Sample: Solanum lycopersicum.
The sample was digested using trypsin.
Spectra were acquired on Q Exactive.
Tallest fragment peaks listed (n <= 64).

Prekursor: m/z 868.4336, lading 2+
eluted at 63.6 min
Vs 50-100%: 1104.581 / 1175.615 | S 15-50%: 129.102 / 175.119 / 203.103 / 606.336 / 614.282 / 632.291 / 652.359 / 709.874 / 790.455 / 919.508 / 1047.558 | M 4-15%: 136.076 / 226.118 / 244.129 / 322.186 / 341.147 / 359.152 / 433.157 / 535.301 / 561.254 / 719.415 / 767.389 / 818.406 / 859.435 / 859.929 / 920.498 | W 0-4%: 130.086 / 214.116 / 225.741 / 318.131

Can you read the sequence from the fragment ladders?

Precursor neutral mass is 1734.853 Da (m/z 868.4336, charge state 2+).

Take water plus a proton (19.018) as the start and read the y series from the C-terminus:
y1 175.119: +156.101 = R
y2 322.186: +147.067 = F
y4 535.301: +213.115 = maybe G + R, or N + V; order not shown
y5 606.336: +71.035 = A
y6 719.415: +113.079 = L/I
y7 790.455: +71.040 = A
y8 919.508: +129.053 = E
y9 1047.558: +128.050 = Q
y10 1104.581: +57.023 = G
y11 1175.615: +71.034 = A
The whole peptide (MH+) lies 560.24 above the last y ion, matching residues not identified by this step

b series | from N-terminus | start H+ (1.007):
b2 203.103: +202.096 = maybe A + M, or T + T; order not shown
b3 318.131: +115.028 = D
b4 433.157: +115.026 = D
b5 561.254: +128.097 = K
b6 632.291: +71.037 = A

Combined: <gap 202.096>DDKAGQEALA<gap 213.115>FR. These steps give only the mass of each gap. L stands for leucine or isoleucine, which have the same mass.

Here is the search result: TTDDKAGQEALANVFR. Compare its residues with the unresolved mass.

- TT: calculated 202.095, observed 202.096
- NV: calculated 213.111, observed 213.115
Peptide mass: 1734.854 Da (calculated).

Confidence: 99%
Matched peaks: 175.119 y1, 322.186 y2, 535.301 y4, 606.336 y5, 719.415 y6, 790.455 y7, 919.508 y8, 1047.558 y9, 1104.581 y10, 1175.615 y11, 652.359 y12^2+, 709.874 y13^2+, 767.389 y14^2+, 203.103 b2, 318.131 b3, 433.157 b4, 561.254 b5, 632.291 b6, 614.282 b6-H2O, 859.435 p-H2O^2+, 859.929 p-NH3^2+, 244.129 int. DK